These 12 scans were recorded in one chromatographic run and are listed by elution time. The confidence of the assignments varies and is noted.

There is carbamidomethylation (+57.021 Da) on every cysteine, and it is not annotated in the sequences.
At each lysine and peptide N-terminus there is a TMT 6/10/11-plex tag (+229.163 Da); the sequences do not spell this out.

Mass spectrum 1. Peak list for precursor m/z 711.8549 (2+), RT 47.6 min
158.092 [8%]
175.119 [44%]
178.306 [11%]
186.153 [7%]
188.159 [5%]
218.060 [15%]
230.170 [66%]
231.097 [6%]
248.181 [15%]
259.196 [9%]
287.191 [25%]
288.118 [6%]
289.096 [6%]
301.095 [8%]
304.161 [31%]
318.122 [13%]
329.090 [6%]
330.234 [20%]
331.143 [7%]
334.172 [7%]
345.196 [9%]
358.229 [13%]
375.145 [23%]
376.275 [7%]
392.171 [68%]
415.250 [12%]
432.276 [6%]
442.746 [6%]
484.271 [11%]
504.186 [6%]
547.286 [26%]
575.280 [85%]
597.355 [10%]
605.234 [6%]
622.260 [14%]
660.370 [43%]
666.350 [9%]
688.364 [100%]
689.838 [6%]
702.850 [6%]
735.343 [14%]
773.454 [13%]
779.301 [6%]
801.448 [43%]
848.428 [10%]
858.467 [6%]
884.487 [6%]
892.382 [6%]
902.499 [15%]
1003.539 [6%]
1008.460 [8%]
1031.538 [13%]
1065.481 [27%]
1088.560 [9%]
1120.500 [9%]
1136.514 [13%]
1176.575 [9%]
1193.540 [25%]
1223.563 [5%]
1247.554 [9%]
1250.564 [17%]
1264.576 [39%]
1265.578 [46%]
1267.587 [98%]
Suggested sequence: GAGCLITEGCR
Match confidence: 99%
Intensity explained: 65%; Protein: Succinate dehydrogenase [ubiquinone] flavoprotein subunit, mitochondrial (Sdha, Q8K2B3); Location: 302-312
Peak assignments: {"688.364": "b5", "575.280": "b4", "392.171": "y3", "230.170": "whole tag", "175.119": "y1", "801.448": "b6", "660.370": "a5", "1065.481": "y9", "547.286": "a4", "287.191": "b1", "375.145": "y3-NH3", "330.234": "a2", "902.499": "b7", "218.060": "internal GC", "622.260": "y5", "735.343": "y6", "358.229": "b2", "1136.514": "y10", "318.122": "y2-NH3", "1031.538": "b8", "773.454": "a6", "415.250": "b3", "848.428": "y7", "1088.560": "b9", "259.196": "a1", "158.092": "y1-NH3", "1008.460": "y8", "331.143": "internal GCL", "884.487": "b7-H2O", "231.097": "internal TE", "1003.539": "a8", "605.234": "y5-NH3", "504.186": "y4-NH3", "702.850": "p-H2O^2", "288.118": "internal TEG", "289.096": "internal AGC"}

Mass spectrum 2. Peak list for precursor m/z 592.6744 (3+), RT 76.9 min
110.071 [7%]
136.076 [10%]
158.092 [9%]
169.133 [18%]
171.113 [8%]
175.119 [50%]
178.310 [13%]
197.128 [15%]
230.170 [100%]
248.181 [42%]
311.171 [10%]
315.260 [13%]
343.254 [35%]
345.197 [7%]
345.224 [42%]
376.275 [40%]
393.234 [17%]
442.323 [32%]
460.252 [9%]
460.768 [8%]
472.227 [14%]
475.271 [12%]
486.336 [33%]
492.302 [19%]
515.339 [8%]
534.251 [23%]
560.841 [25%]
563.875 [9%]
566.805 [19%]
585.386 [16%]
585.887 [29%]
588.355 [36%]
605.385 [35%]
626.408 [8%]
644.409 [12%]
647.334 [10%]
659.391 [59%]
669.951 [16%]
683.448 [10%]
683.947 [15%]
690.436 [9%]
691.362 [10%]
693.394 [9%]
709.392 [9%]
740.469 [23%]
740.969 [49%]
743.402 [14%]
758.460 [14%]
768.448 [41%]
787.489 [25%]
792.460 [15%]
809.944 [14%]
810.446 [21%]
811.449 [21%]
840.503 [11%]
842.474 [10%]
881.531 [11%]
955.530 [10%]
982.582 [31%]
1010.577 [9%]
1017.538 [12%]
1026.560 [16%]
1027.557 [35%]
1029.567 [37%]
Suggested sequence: DMSKPDLTAALR
Match confidence: 65%
Peak assignments: {"230.170": "whole tag", "175.119": "y1", "566.805": "b6^2", "644.409": "y6", "709.392": "b9^2", "158.092": "y1-NH3", "460.768": "b4^2", "345.197": "b1"}

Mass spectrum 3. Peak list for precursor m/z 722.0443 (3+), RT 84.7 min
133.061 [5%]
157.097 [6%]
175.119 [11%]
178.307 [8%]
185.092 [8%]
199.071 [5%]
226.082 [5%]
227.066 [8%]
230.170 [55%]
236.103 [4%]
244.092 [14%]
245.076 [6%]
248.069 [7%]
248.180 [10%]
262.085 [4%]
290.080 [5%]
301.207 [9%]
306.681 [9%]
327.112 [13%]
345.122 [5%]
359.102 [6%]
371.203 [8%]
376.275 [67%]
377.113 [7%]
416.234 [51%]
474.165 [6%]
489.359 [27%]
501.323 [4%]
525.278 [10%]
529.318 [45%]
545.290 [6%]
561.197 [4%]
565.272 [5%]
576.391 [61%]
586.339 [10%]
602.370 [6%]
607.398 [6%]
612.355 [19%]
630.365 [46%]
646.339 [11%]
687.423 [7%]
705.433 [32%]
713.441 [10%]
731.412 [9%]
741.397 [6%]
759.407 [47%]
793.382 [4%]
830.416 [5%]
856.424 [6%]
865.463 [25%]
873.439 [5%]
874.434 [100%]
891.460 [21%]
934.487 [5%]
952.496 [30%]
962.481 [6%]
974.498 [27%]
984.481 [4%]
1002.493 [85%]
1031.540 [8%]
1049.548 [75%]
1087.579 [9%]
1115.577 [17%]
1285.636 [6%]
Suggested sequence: ADLTEDQLPSCESLK
Match confidence: 99%
Intensity explained: 86%; Protein: Phosphoglycerate mutase 1 (Pgam1, Q9DBJ1); Location: 143-157
Peak assignments: {"874.434": "b6", "1002.493": "b7", "1049.548": "y7", "376.275": "y1", "576.391": "y3", "230.170": "whole tag", "416.234": "b2", "759.407": "b5", "630.365": "b4", "529.318": "b3", "705.433": "y4", "952.496": "y6", "489.359": "y2", "974.498": "a7", "865.463": "y5", "612.355": "b4-H2O", "1115.577": "b8", "244.092": "internal DQ", "327.112": "internal PSC-H2O", "525.278": "y7^2", "731.412": "a5", "1087.579": "a8", "301.207": "b1", "227.066": "internal ED-H2O", "185.092": "internal PS", "1031.540": "y7-H2O", "687.423": "y4-H2O", "377.113": "internal SCE", "248.069": "internal SC", "602.370": "a4", "157.097": "internal PS-CO", "359.102": "internal SCE-H2O", "856.424": "b6-H2O", "474.165": "internal PSCE", "245.076": "internal ED", "741.397": "b5-H2O", "345.122": "internal PSC", "290.080": "internal CE", "934.487": "y6-H2O", "561.197": "internal PSCES", "501.323": "a3", "984.481": "b7-H2O", "262.085": "internal CE-CO"}

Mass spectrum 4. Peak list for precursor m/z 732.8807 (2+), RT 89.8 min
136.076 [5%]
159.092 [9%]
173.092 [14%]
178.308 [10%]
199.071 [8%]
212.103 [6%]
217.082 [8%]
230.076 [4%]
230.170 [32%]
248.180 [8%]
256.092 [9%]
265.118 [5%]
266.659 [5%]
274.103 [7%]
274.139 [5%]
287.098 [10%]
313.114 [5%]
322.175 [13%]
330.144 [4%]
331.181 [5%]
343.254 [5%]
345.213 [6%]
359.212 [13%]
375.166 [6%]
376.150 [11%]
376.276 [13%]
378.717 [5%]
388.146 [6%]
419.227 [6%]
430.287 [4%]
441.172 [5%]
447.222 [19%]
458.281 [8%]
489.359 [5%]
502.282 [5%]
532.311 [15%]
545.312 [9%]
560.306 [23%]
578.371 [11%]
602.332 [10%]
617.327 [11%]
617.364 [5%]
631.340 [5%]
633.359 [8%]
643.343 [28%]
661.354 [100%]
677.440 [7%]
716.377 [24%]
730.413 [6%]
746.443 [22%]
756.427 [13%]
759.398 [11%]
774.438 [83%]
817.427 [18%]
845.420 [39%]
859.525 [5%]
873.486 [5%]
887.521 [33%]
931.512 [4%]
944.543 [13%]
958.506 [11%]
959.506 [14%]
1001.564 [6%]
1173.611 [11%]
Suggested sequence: GCITIIGGGDTAT
Match confidence: 99%
Intensity explained: 57%; Protein: Phosphoglycerate kinase 1 (Pgk1, P09411); Location: 366-378
Peak assignments: {"661.354": "b4", "774.438": "b5", "887.521": "b6", "230.170": "whole tag", "643.343": "b4-H2O", "560.306": "b3", "746.443": "a5", "447.222": "b2", "532.311": "a3", "173.092": "y2-H2O", "944.543": "b7", "756.427": "b5-H2O", "1173.611": "b10", "287.098": "internal GGGD", "256.092": "internal GDT-H2O", "199.071": "internal DT-H2O", "217.082": "internal DT", "633.359": "a4", "274.103": "internal GDT", "419.227": "a2", "1001.564": "b8", "274.139": "y3-H2O", "859.525": "a6", "230.076": "internal GGD"}

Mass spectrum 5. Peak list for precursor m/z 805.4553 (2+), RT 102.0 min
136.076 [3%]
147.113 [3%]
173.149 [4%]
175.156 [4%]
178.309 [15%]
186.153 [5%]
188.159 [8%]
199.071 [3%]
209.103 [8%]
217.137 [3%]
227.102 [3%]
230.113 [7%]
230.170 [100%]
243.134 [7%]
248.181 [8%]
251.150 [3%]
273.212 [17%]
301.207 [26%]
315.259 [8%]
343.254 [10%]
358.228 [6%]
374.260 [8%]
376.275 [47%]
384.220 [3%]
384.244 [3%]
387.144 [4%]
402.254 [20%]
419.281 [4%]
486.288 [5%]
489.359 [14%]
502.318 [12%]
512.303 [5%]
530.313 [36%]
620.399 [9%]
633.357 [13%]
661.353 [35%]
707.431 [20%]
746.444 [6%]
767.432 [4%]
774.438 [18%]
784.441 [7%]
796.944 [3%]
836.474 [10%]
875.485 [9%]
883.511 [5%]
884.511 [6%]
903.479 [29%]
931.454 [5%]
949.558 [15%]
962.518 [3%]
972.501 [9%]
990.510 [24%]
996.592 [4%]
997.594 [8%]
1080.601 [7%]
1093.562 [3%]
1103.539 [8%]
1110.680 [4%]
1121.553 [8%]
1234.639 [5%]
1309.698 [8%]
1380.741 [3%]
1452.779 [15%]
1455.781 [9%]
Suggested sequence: ATQMLESMIK
Match confidence: 99%
Intensity explained: 75%; Protein: Pyruvate kinase PKM (Pkm, P52480); Location: 327-336
Peak assignments: {"230.170": "whole tag", "376.275": "y1", "530.313": "b3", "661.353": "b4", "903.479": "b6", "301.207": "b1", "990.510": "b7", "707.431": "y4", "402.254": "b2", "774.438": "b5", "273.212": "a1", "949.558": "y6", "489.359": "y2", "633.357": "a4", "502.318": "a3", "836.474": "y5", "620.399": "y3", "972.501": "b7-H2O", "875.485": "a6", "374.260": "a2", "1103.539": "b8-H2O", "1121.553": "b8", "1309.698": "y9", "230.113": "internal TQ", "1080.601": "y7", "243.134": "internal LE", "746.444": "a5", "1234.639": "b9", "512.303": "b3-H2O", "962.518": "a7", "384.244": "b2-H2O", "796.944": "p-NH3^2", "1093.562": "a8"}

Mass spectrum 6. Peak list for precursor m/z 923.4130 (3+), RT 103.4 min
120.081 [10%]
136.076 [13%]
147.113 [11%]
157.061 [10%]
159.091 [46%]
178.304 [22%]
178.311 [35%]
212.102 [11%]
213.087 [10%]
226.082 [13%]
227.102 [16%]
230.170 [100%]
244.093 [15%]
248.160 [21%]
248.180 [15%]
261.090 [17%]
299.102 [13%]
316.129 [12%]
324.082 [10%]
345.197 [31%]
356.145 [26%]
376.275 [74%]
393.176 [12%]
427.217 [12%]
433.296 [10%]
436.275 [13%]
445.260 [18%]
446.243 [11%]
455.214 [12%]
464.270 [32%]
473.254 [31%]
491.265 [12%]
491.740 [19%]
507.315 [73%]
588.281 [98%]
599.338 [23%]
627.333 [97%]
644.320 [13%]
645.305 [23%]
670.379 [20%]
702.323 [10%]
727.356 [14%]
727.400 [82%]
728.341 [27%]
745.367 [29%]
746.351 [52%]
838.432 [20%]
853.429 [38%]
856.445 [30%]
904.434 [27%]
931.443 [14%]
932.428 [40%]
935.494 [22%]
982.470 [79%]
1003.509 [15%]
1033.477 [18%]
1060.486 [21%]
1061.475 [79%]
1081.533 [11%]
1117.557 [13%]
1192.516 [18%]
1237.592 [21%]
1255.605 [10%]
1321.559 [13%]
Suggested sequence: DQN(deam)GTWEMESNENFEGYMK
Match confidence: 99%
Intensity explained: 58%; Protein: Retinol-binding protein 2 (Rbp2, Q08652); Location: 4-22
Peak assignments: {"230.170": "whole tag", "588.281": "b3", "727.400": "y4", "1061.475": "b7", "376.275": "y1", "507.315": "y2", "746.351": "b5", "159.091": "imm. W", "932.428": "b6", "345.197": "b1", "473.254": "b2", "856.445": "y5", "904.434": "a6", "728.341": "b5-H2O", "645.305": "b4", "838.432": "y5-H2O", "670.379": "y3", "1192.516": "b8", "445.260": "a2", "1033.477": "a7", "261.090": "internal EM", "244.093": "internal QN(deam)", "1003.509": "y6", "1321.559": "b9", "1117.557": "y7", "136.076": "imm. Y", "316.129": "internal WE", "120.081": "imm. F"}

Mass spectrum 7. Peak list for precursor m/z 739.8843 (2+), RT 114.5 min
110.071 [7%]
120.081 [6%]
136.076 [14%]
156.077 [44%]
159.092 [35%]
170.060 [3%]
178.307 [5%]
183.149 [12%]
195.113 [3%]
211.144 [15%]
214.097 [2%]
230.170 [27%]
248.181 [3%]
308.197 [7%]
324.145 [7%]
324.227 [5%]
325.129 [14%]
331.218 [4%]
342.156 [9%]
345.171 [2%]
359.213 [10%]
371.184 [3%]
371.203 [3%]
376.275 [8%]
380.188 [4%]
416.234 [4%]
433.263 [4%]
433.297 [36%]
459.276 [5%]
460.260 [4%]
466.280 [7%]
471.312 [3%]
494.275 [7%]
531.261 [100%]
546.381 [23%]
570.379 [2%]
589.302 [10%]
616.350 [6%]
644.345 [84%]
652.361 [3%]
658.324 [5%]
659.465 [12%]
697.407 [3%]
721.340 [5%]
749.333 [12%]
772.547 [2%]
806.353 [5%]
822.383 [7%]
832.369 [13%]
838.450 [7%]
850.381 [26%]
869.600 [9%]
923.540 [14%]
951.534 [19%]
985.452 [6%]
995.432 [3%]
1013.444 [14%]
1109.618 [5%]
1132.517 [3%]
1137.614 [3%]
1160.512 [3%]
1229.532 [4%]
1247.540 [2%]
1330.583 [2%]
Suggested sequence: EGDLPPLWWH
Match confidence: 99%
Intensity explained: 58%; Protein: NADH dehydrogenase [ubiquinone] 1 beta subcomplex subunit 9 (Ndufb9, Q9CQJ8); Location: 160-169
Peak assignments: {"531.261": "b3", "644.345": "b4", "156.077": "y1", "159.092": "imm. W", "230.170": "whole tag", "951.534": "b7", "211.144": "internal LP", "923.540": "a7", "183.149": "internal LP-CO", "359.213": "b1", "342.156": "y2", "308.197": "internal LPP", "324.145": "y2-H2O", "838.450": "b6", "110.071": "imm. H", "494.275": "internal PPLW", "616.350": "a4", "1109.618": "a8", "331.218": "a1", "416.234": "b2", "1137.614": "b8", "195.113": "internal PP"}

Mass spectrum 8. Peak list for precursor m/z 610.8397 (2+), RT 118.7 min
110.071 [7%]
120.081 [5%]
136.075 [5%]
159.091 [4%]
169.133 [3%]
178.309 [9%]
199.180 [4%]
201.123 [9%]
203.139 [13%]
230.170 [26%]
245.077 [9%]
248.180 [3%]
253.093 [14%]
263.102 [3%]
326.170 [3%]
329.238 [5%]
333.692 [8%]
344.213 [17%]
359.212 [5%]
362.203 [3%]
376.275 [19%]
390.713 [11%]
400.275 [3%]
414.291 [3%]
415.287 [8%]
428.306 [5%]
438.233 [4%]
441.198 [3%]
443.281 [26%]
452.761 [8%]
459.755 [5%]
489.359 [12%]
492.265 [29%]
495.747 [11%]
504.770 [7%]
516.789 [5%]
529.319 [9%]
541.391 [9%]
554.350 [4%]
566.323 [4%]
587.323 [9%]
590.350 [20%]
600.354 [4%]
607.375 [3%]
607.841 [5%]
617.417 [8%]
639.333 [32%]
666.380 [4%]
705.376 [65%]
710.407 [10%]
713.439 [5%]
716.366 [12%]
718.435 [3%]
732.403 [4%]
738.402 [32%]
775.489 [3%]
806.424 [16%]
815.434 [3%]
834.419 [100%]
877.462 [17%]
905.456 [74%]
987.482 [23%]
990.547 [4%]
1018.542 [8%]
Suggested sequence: NVFDEAILA
Match confidence: 99%
Intensity explained: 51%; Protein: Cell division control protein 42 homolog (Cdc42, P60766); Location: 167-175
Peak assignments: {"834.419": "b5", "905.456": "b6", "705.376": "b4", "443.281": "b2", "230.170": "whole tag", "590.350": "b3", "877.462": "y8", "344.213": "b1", "806.424": "a5", "203.139": "y2", "245.077": "internal DE", "415.287": "a2", "1018.542": "b7", "120.081": "imm. F", "990.547": "a7", "263.102": "internal FD"}

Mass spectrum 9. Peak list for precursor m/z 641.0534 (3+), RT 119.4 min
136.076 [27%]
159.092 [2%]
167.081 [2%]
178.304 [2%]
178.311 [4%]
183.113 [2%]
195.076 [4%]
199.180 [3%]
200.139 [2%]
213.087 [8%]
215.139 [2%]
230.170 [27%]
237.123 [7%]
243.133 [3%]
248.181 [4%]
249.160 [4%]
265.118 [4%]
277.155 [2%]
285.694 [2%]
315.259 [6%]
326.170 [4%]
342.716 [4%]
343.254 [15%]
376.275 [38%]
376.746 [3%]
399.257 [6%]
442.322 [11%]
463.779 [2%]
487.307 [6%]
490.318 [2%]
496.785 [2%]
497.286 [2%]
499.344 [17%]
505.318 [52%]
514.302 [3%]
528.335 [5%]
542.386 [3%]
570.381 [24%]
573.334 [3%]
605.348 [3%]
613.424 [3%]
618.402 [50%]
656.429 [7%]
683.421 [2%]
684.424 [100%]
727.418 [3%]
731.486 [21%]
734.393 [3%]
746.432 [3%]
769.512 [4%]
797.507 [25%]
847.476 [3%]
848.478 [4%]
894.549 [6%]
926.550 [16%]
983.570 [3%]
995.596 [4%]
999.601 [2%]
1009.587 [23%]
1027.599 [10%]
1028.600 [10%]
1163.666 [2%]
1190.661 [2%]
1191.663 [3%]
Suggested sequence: IVGANIETYLLEK
Match confidence: 99%
Intensity explained: 84%
Peak assignments: {"684.424": "b5", "505.318": "y2", "618.402": "y3", "376.275": "y1", "230.170": "whole tag", "136.076": "imm. Y", "797.507": "b6", "570.381": "b4", "1009.587": "b8-H2O", "731.486": "y4", "499.344": "b3", "926.550": "b7", "343.254": "b1", "442.322": "b2", "1028.600": "b8 M+1", "1027.599": "b8", "237.123": "internal TY-CO", "656.429": "a5", "487.307": "y2-H2O", "315.259": "a1", "894.549": "y5", "769.512": "a6", "995.596": "y6", "265.118": "internal TY", "249.160": "internal YL-CO", "542.386": "a4", "243.133": "internal IE", "999.601": "a8", "277.155": "internal YL", "215.139": "internal IE-CO", "1190.661": "b9"}

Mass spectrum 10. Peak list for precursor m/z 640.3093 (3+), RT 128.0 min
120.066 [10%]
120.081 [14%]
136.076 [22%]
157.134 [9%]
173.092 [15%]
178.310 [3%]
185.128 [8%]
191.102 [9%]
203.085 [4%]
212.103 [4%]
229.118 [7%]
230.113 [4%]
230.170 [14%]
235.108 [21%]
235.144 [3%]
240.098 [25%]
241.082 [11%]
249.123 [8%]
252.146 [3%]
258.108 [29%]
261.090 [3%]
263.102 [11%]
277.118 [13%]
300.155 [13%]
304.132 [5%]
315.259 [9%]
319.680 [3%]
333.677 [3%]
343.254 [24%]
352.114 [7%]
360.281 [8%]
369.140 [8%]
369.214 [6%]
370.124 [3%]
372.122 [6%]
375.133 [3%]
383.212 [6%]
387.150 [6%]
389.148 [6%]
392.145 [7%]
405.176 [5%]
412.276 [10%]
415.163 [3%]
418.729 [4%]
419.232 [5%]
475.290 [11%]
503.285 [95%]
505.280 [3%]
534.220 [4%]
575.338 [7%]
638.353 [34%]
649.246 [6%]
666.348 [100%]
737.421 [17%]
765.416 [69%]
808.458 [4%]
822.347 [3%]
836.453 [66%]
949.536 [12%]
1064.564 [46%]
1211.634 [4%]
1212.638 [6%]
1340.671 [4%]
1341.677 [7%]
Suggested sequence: LCYVALDFEQEMAT
Match confidence: 99%
Intensity explained: 87%
Peak assignments: {"666.348": "b3", "503.285": "b2", "765.416": "b4", "836.453": "b5", "1064.564": "b7", "638.353": "a3", "258.108": "internal EQ", "240.098": "internal EQ-H2O", "343.254": "b1", "136.076": "imm. Y", "235.108": "internal DF-CO", "737.421": "a4", "173.092": "y2-H2O", "230.170": "whole tag", "120.081": "imm. F", "277.118": "internal FE", "300.155": "internal ALD", "949.536": "b6", "475.290": "a2", "263.102": "internal DF", "120.066": "y1", "191.102": "y2", "315.259": "a1", "157.134": "internal AL-CO", "369.140": "internal EQE-H2O", "185.128": "internal AL", "249.123": "internal FE-CO", "229.118": "internal LD", "392.145": "internal DFE", "389.148": "internal QEM", "387.150": "internal EQE", "1212.638": "b8 M+1", "405.176": "internal FEQ", "304.132": "y3-H2O", "534.220": "internal FEQE", "1340.671": "b9", "808.458": "a5", "1211.634": "b8", "230.113": "internal EQ-CO", "203.085": "internal MA", "261.090": "internal EM"}

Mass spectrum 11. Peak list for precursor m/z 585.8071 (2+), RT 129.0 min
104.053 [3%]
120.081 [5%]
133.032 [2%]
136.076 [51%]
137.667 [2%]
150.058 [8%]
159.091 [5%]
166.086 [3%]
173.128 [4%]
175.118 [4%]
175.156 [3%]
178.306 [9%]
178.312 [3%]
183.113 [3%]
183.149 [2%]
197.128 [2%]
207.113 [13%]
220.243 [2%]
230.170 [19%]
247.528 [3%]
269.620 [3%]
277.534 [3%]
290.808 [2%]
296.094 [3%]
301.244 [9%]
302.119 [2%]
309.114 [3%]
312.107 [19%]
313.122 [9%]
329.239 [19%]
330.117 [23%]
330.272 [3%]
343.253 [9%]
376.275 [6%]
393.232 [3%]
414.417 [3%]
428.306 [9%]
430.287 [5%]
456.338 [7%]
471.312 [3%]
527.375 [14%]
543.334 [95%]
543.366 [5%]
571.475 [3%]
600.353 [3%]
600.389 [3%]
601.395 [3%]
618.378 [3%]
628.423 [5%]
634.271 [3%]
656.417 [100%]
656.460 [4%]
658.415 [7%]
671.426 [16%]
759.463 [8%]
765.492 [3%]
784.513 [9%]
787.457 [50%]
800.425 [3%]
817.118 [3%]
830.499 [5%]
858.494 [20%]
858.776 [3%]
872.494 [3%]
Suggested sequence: VVDLMAYM
Match confidence: 99%
Intensity explained: 62%
Peak assignments: {"656.417": "b4", "543.334": "b3", "136.076": "imm. Y", "787.457": "b5", "858.494": "b6", "329.239": "b1", "230.170": "whole tag", "428.306": "b2", "313.122": "y2", "301.244": "a1", "150.058": "y1", "759.463": "a5", "830.499": "a6", "628.423": "a4", "104.053": "imm. M"}

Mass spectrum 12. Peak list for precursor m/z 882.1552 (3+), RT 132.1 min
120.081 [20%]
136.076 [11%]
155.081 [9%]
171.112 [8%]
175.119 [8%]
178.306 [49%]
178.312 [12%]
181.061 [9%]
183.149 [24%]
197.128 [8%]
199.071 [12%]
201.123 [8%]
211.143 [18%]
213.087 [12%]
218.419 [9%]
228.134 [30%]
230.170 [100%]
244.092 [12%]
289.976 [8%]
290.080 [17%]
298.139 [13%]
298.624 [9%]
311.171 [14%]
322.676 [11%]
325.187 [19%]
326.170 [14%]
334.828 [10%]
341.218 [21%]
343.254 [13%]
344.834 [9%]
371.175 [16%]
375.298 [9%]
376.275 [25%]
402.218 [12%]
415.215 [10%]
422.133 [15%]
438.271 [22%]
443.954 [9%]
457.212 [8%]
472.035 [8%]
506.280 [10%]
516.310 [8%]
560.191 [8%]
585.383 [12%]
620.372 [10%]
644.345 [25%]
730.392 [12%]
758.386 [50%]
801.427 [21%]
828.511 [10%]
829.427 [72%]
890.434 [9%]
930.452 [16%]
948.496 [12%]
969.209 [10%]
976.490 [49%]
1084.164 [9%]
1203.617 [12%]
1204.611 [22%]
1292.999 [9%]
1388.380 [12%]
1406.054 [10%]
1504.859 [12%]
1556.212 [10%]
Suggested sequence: GDLENAFLNLVQCIQNKPL
Match confidence: 90%
Intensity explained: 40%; Protein: Annexin A2 (Anxa2, P07356); Location: 250-268
Peak assignments: {"230.170": "whole tag", "829.427": "b6", "758.386": "b5", "976.490": "b7", "644.345": "b4", "341.218": "internal LNL", "801.427": "a6", "120.081": "imm. F", "211.143": "y2-H2O", "402.218": "b2", "1203.617": "b9", "948.496": "a7", "730.392": "a5", "828.511": "y5"}

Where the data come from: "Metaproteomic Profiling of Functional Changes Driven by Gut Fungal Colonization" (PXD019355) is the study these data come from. Species of origin: Mus musculus. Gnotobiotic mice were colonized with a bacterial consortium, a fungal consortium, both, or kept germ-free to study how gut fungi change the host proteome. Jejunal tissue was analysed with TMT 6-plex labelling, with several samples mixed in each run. Jejunal tissue lysed by bead-beating, trypsin digested, TMT 6-plex labelled, C18 nanoLC 120 min gradient, Orbitrap Fusion Lumos with MS2 and MS3 (SPS) acquisition. Experimental condition: material: jejunal tissue. Digestion of the proteins employed trypsin. Instrument: Orbitrap Fusion Lumos; fragmentation: HCD.